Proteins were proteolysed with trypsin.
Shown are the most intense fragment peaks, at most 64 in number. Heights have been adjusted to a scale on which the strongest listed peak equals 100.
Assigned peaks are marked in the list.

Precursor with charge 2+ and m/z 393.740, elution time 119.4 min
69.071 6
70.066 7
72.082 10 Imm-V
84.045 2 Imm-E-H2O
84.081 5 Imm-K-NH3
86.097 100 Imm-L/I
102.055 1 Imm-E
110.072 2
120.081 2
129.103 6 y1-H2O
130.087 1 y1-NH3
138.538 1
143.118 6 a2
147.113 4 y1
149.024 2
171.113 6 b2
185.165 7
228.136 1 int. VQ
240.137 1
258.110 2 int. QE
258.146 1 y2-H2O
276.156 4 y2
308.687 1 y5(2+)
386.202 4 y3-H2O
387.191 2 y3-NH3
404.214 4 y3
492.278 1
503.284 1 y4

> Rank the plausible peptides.
IGLVQEK (98%)

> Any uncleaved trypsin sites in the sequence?
None present.